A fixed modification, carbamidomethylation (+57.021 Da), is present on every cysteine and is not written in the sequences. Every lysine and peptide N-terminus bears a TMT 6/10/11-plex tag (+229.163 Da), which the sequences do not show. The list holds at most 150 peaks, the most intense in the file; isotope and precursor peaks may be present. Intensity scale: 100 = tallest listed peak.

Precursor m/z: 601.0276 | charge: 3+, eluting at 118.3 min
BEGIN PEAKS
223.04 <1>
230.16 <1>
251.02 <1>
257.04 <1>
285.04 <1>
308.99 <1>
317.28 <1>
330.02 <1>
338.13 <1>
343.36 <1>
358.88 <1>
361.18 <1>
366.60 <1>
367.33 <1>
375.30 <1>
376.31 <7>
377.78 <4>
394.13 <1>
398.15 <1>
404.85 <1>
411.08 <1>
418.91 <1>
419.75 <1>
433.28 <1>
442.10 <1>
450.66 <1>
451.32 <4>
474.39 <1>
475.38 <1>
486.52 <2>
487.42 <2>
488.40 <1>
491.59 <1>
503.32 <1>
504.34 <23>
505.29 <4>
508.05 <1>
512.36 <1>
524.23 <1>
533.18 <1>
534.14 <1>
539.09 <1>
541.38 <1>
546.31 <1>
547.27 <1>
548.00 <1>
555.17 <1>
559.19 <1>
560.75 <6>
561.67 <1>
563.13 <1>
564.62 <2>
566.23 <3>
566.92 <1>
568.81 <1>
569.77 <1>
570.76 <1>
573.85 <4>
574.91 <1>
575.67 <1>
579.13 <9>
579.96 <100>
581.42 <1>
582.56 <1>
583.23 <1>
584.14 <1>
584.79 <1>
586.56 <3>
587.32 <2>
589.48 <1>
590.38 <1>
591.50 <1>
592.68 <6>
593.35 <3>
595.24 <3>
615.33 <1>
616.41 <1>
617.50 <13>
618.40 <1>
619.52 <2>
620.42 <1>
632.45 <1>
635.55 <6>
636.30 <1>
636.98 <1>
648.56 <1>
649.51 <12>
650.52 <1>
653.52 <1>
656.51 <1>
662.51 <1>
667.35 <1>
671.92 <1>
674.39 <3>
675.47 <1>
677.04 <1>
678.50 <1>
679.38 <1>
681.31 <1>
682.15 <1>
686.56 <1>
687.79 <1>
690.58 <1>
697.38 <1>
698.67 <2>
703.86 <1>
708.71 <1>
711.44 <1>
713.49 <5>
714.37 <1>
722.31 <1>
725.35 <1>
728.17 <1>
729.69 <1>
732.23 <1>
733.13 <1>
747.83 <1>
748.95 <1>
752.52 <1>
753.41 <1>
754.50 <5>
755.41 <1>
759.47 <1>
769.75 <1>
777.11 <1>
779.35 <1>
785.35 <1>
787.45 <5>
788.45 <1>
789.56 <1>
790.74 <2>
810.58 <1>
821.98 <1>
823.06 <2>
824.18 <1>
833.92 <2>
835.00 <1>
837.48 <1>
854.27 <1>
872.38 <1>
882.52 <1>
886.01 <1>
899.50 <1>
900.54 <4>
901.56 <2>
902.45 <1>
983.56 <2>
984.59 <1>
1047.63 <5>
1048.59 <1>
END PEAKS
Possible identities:
- LTTELIM(+15.99)HIQK (confidence 99%)
Chemical formula: C75[13C]8H143N17[15N]2O22S | Monoisotopic mass: 1800.0585 Da | Error: +1.4 ppm | Bonds covered: 7 of 10 | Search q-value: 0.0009 | Protein match: Interferon-induced GTP-binding protein Mx2 (MX2, P20592) | Organism: Homo sapiens | Neutral mass: 1800.061 Da
Marked peaks: 376.31 -> y1; 377.78 -> y4²⁺; 504.34 -> y2; 505.29 -> y2 13C; 564.62 -> y7²⁺; 595.24 -> precursor-H2O³⁺; 617.50 -> y3; 618.40 -> y3 13C; 649.51 -> b9²⁺; 674.39 -> b4; 675.47 -> b4 13C; 713.49 -> b10²⁺; 754.50 -> y4; 755.41 -> y4 13C; 787.45 -> b5; 788.45 -> b5 13C; 900.54 -> b6; 1047.63 -> b7; 1048.59 -> b7 13C

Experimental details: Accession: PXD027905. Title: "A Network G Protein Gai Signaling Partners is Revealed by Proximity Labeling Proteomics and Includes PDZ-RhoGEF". Sample source (organism): Homo sapiens. The study used BioID2 proximity labeling in intact cells to find proteins that selectively interact with the GTP-bound (active) form of Gαi1. Biotinylated proteins from cells expressing BioID2-tagged Gαi1 constructs, including a constitutively active mutant, were compared by TMT 10-plex quantitative proteomics. All conditions are multiplexed in one pooled, fractionated sample. For digestion, trypsin was used. Spectra were acquired by CID fragmentation; the instrument was Orbitrap Fusion. Expect fragment mass errors of up to 0.5 m/z.